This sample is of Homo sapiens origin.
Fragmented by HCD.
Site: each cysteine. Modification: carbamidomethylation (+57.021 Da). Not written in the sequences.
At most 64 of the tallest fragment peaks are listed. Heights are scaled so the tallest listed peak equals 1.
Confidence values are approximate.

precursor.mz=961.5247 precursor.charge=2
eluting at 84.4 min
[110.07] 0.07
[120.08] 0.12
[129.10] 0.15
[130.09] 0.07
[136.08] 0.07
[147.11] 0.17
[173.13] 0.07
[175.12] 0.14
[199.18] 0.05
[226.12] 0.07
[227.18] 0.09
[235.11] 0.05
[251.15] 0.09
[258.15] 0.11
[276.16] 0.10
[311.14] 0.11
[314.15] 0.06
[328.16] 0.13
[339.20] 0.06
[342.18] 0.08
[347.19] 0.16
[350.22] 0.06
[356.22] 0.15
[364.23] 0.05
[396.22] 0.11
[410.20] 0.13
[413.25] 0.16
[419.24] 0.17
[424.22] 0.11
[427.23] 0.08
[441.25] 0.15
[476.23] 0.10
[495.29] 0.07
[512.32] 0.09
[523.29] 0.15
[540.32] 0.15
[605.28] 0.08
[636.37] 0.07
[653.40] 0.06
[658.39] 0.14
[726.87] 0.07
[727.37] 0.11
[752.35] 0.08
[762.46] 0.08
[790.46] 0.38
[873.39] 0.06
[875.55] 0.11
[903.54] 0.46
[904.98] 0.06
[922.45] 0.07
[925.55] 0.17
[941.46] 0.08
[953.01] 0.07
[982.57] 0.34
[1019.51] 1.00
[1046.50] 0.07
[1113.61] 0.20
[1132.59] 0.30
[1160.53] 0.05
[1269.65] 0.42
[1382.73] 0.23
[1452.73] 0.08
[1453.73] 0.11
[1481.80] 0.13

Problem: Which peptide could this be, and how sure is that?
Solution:
1. IGNGVVIHLPGLFEEAEK	0.99

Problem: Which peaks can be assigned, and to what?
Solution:
1019.51  y9
903.54  b9
1269.65  y11
790.46  b8
1132.59  y10
1382.73  y12
147.11  y1
347.19  y3
413.25  a5
540.32  b6
523.29  b6-NH3
441.25  b5
129.10  y1-H2O
1481.80  y13
328.16  int(GNGV)
120.08  imm(F)
875.55  a9
424.22  b5-NH3
258.15  y2-H2O
476.23  y4
276.16  y2
512.32  a6
251.15  int(IH)
605.28  y5
342.18  b4
762.46  a8
752.35  y6
110.07  imm(H)
130.09  y1-NH3
636.37  b7-NH3
953.01  parent-NH3++
922.45  y8
904.98  y17++
653.40  b7
350.22  int(VIH)
364.23  int(IHL)

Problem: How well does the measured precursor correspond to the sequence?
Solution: The m/z should be 961.5227 in theory, so the error is +2.0 ppm.